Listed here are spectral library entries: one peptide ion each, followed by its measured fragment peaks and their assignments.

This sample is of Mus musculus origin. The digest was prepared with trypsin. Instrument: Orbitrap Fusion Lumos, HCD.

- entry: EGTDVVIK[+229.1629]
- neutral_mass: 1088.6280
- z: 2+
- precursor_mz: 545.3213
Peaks
120.081 <4%> / 141.066 <2%> / 167.081 <11%> / 169.061 <6%> "b2-H2O" / 178.201 <10%> / 184.108 <11%>
187.071 <3%> "b2" / 187.108 <4%> "internal DV-CO" / 195.076 <4%> / 199.071 <3%> "internal TD-H2O" / 199.108 <3%> / 212.103 <30%>
215.103 <3%> "internal DV" / 217.082 <5%> "internal TD" / 224.103 <4%> / 230.170 <16%> "intact tag" / 231.113 <5%> / 242.113 <3%>
249.123 <13%> / 252.098 <4%> / 256.093 <4%> "internal GTD-H2O" / 263.106 <4%> / 270.109 <8%> "b3-H2O" / 274.104 <3%> "internal GTD"
295.140 <4%> / 296.161 <3%> / 297.676 <2%> / 301.689 <19%> / 306.681 <2%> / 316.150 <3%> "internal TDV"
321.120 <6%> / 332.679 <3%> / 339.130 <5%> / 341.684 <8%> / 342.166 <2%> / 345.177 <2%>
357.141 <3%> / 360.159 <6%> / 367.125 <10%> / 376.276 <73%> "y1" / 385.136 <20%> "b4-H2O" / 403.146 <7%> "b4"
438.199 <4%> / 439.182 <2%> / 456.209 <8%> / 457.193 <5%> / 474.220 <4%> "a5" / 484.204 <4%> "b5-H2O"
487.309 <5%> / 489.360 <77%> "y2" / 502.215 <3%> "b5" / 503.267 <7%> / 505.319 <14%> / 584.361 <3%>
588.355 <2%> / 588.428 <71%> "y3" / 602.371 <100%> / 616.351 <2%> / 687.497 <15%> "y4" / 716.414 <12%>
727.383 <7%> / 730.394 <5%> / 802.524 <8%> "y5" / 813.467 <8%>
ID confidence: 0.99